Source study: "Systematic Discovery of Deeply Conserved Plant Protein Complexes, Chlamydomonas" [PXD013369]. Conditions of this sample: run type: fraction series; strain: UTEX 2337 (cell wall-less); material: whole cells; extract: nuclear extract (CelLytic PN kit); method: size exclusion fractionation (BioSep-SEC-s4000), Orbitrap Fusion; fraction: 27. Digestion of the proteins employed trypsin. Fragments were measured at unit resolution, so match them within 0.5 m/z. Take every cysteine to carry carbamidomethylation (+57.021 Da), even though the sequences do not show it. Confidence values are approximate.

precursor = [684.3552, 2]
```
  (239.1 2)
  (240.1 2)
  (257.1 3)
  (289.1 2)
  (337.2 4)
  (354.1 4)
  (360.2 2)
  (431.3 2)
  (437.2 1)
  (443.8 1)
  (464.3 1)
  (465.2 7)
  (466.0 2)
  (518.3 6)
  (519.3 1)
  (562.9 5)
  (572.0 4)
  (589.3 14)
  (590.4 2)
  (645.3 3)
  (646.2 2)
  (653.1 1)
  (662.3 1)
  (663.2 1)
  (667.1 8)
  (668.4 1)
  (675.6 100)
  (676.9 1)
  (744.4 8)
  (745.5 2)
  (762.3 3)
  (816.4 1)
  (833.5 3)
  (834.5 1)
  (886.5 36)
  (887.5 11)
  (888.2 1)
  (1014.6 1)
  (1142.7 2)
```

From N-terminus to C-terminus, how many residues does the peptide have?
Length: 14 residues.

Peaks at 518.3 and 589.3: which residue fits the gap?
It works out to 71.0, which fits alanine (A) (residue mass 71.0).

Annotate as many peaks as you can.
337.2 is b(3)-NH3; 354.1 is b(3); 360.2 is y(4); 431.3 is y(5); 465.2 is b(4)-NH3; 466.0 is b(4)-NH3 isotope; 518.3 is y(6); 519.3 is y(6) isotope; 562.9 is y(12)-H2O 2+; 572.0 is y(12) 2+; 589.3 is y(7); 590.4 is y(7) isotope; 675.6 is p-H2O 2+; 762.3 is b(7)-NH3; 833.5 is b(8)-NH3; 834.5 is b(8)-NH3 isotope; 886.5 is y(10); 887.5 is y(10) isotope

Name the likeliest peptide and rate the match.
{"QPQQPTVASAAGGR": "near certain"}

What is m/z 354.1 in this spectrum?
The signal at m/z 354.1 corresponds to b(3), namely the first 3 residues (QPQ), charge 1+.

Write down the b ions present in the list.
b3.

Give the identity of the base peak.
At m/z 675.6: p-H2O 2+, corresponding to the whole peptide after loss of water.

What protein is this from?
ATP-dependent RNA helicase (CHLRE_16g661900v5, A0A2K3CTK9), residues 649 to 662.